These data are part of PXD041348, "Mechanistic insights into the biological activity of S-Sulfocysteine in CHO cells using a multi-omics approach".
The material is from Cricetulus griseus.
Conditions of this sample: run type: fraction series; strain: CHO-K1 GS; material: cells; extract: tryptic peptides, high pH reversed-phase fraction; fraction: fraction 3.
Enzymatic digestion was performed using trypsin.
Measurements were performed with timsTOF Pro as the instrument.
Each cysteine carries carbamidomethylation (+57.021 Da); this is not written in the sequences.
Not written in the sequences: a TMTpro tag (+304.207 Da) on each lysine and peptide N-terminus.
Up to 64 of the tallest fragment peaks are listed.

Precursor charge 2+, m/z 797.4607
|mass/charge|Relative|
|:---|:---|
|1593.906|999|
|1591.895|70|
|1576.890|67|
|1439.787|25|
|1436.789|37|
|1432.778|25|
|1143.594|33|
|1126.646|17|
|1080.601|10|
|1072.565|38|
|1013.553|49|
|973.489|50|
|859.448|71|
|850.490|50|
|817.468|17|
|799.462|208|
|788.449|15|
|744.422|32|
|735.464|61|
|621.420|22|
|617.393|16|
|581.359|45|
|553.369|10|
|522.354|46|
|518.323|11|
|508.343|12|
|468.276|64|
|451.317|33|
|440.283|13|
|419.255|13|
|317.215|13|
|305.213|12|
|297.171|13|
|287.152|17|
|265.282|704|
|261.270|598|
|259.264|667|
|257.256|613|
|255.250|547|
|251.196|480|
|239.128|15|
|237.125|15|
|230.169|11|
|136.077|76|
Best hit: YIYDNVAK - 90%
Formula: C62[13C]14H118N12[15N]4O20
Monoisotopic mass: 1592.9059 Da
Error: +0.6 ppm
Share of listed intensity explained: 29%
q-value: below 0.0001
Fragment assignments: 136.077 immonium Y; 305.213 tag ion; 440.283 a1; 451.317 y1; 468.276 b1; 522.354 y2; 553.369 a2; 581.359 b2; 621.420 y3; 735.464 y4; 744.422 b3; 788.449 p-H2O²⁺; 850.490 y5; 859.448 b4; 973.489 b5; 1013.553 y6; 1072.565 b6; 1126.646 y7; 1143.594 b7; 1593.906 p